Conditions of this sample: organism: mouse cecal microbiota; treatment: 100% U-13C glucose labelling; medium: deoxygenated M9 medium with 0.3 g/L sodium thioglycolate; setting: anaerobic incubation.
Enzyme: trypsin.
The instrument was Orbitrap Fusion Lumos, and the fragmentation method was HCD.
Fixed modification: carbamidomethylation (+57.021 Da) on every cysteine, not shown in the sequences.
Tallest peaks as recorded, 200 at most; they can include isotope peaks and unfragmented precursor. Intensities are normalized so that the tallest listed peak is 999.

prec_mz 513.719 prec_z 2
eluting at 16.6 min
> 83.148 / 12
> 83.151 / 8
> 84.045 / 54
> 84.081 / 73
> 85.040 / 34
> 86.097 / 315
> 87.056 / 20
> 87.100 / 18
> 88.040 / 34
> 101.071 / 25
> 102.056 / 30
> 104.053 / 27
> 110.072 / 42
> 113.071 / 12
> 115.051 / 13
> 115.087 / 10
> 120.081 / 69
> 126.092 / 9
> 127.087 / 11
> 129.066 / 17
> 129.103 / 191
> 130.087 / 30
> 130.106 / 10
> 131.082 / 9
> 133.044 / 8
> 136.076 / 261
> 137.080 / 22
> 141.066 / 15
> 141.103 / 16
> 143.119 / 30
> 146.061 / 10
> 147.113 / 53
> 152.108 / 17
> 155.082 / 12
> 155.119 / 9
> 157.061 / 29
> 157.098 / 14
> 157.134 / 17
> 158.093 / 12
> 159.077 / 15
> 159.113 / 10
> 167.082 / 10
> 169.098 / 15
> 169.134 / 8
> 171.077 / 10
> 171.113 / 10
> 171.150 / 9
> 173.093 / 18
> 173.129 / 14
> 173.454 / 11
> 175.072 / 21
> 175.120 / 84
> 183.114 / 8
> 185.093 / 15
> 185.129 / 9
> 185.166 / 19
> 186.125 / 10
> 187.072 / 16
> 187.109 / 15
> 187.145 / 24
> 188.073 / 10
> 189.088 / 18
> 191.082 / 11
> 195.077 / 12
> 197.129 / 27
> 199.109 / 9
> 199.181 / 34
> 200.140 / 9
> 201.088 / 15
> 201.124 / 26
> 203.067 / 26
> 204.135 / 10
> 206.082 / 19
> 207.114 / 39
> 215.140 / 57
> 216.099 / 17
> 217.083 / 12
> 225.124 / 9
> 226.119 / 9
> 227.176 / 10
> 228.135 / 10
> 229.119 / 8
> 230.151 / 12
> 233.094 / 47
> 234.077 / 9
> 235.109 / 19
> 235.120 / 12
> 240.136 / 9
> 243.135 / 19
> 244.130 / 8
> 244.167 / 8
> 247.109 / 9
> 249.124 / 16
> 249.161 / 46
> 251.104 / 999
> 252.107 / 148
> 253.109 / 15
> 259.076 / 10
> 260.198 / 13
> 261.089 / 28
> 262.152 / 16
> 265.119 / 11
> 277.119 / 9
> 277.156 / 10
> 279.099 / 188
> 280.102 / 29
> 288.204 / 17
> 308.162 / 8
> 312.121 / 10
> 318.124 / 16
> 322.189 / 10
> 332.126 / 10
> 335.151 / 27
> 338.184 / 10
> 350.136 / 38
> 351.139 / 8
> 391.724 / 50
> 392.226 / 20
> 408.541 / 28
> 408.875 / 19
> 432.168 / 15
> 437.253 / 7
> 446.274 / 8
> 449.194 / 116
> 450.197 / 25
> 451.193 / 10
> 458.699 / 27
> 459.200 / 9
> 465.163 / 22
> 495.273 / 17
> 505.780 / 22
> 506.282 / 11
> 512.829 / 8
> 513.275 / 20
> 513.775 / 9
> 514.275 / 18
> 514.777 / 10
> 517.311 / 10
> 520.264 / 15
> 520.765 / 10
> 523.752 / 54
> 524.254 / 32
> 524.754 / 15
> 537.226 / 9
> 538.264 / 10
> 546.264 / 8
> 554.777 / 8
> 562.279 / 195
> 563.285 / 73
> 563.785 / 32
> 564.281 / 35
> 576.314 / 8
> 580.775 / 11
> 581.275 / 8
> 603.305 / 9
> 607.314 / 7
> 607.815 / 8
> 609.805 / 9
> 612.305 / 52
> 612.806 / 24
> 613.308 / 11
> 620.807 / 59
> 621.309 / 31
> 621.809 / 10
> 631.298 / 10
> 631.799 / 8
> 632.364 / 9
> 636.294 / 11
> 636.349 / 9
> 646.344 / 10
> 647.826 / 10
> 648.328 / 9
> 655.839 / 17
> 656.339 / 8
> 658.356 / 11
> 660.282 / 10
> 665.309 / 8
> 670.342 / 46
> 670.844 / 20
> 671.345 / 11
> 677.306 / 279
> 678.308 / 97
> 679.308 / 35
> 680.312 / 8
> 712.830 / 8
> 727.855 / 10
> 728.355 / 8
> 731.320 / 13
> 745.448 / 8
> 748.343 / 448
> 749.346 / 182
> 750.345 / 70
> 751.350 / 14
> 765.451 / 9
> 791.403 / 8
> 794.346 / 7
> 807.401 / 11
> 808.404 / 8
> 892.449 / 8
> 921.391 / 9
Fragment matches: y1 +R (175.120); y2 +C (335.151); y3 +N (449.194); y4 +L (562.279); y5 +D (677.306); y6 +A (748.343); b2 +DY (279.099); b3 +A (350.136); b4 +D (465.163); y1-NH3 (158.093); y2-NH3 (318.124); y3-NH3 (432.168); y5-NH3 (660.282); y6-NH3 (731.320); b2-H2O (261.089); b3-H2O (332.126); a1 (88.040); a2 (251.104); int. AD-CO (159.077); int. AD (187.072); int. LN-CO (200.140); int. DL-CO (201.124); int. YA-CO (207.114); int. LN (228.135); int. DL (229.119); int. YA (235.109); Imm-L/I (86.097); Imm-N (87.056); Imm-C(cam) (133.044); Imm-Y (136.076); Imm-L/I M+1 (87.100); Imm-Y M+1 (137.080); a2 M+1 (252.107); a2 M+2 (253.109); b2 M+1 (280.102); b3 M+1 (351.139); y3 M+1 (450.197); y4 M+1 (563.285); y5 M+1 (678.308); y5 M+2 (679.308); y5 M+3 (680.312); y6 M+1 (749.346); y6 M+2 (750.345); y6 M+3 (751.350)
Matches: {"DYADLNCR": 0.99}
Molecular formula: C41H63N13O16S
Monoisotopic mass: 1025.4236 Da
Share of listed intensity explained: 59%
Bonds covered: 6 of 7
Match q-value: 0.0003
Observed mass: 1025.423 Da